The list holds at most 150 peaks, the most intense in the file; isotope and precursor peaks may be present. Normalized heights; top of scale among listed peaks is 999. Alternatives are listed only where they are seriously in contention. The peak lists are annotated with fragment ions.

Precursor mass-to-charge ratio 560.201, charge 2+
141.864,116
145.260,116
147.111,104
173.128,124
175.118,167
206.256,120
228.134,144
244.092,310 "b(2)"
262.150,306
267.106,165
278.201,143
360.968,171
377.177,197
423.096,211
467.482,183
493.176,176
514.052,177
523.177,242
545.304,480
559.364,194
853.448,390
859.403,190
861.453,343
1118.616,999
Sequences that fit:
1) NEPEDEEEE	40%
Observed mass: 1118.387 Da

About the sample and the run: Organism of origin: Homo sapiens. The study develops a BioID proximity-labelling design for endogenous p53 in which a T2A-BirA* module is knocked into the TP53 locus and a base editor converts T2A cleavage into a p53-BirA* fusion, giving isogenic control and bait populations. Endogenous-design samples are compared with forced overexpression of p53-BirA* and parental controls by label-free quantification after doxorubicin treatment, in biological triplicate. Sample conditions: strain: HCT116; material: cells; treatment: doxorubicin and biotin; dose: doxorubicin 1 µM; biotin 50 µM; time: 24 h; medium: McCoy's 5A with dialyzed FBS; extract: streptavidin enrichment of biotinylated proteins. Protein digestion was performed with trypsin. Recorded on Q Exactive. The peak lists were processed by MaxQuant, which moves fragments of known charge to their 1+ m/z.